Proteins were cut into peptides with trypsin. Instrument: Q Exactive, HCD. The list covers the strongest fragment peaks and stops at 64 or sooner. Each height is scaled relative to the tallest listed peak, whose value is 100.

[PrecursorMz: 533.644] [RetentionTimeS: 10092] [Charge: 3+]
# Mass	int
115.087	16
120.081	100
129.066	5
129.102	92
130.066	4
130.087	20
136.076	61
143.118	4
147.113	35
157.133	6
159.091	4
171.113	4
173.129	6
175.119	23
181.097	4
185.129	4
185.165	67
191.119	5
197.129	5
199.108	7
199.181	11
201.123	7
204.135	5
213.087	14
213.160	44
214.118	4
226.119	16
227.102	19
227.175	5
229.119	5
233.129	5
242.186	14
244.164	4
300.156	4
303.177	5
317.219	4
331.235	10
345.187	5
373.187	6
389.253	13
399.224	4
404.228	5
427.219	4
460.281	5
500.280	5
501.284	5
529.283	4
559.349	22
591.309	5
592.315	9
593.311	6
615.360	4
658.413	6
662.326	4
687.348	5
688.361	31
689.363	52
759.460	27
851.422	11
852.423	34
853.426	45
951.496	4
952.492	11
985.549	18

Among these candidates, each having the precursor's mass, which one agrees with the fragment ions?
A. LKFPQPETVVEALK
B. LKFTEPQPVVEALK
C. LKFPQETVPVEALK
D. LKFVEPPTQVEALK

Result: A, LKFPQPETVVEALK. Matched b and y ions by option: 9 for A, 7 for B, 7 for C and 6 for D.

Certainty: high
Interpreted peaks:
F immonium 120.08
y1-H2O+ 129.10
y1+ 147.11
y7+ 759.46
y5+ 559.35
y1-NH3+ 130.09
y9+ 985.55
b2+ 242.19
b3+ 389.25
y3+ 331.24
int FPQ 373.19
y6+ 658.41
int KFPQ 501.28
y4+ 460.28
y11+++ 404.23
int PETV 427.22
int VVEA 399.22
int VEA 300.16